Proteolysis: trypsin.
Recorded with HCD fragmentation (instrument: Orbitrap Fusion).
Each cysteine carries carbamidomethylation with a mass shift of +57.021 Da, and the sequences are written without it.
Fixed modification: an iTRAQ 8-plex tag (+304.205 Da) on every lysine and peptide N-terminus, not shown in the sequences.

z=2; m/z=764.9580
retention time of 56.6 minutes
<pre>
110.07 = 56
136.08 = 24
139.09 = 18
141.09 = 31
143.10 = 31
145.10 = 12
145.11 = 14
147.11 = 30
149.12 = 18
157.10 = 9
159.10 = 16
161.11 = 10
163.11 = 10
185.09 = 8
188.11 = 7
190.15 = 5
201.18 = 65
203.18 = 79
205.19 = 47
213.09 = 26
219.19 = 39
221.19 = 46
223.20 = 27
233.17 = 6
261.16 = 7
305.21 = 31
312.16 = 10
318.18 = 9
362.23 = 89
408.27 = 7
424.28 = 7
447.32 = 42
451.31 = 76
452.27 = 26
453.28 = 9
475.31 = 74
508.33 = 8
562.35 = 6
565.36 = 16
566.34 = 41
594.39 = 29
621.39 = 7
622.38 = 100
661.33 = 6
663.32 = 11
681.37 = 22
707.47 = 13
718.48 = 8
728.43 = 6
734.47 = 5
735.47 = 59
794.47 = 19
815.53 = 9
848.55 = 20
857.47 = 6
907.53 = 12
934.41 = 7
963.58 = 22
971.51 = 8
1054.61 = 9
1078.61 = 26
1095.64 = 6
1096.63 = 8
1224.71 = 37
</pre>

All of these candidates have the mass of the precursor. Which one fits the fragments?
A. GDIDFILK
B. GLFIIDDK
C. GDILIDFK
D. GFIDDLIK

Choice B, GLFIIDDK. In terms of matched b and y ions, the counts are 3 for A, 13 for B, 3 for C and 5 for D.

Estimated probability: 99%
Marked peaks:
y1: 451.31
y2: 566.34
y3: 681.37
y4: 794.47
y5: 907.53
y6: 1054.61
b1: 362.23
b2: 475.31
b3: 622.38
b4: 735.47
b5: 848.55
b6: 963.58
b7: 1078.61
a2: 447.32
a3: 594.39
a4: 707.47
LF-CO internal: 233.17
LF internal: 261.16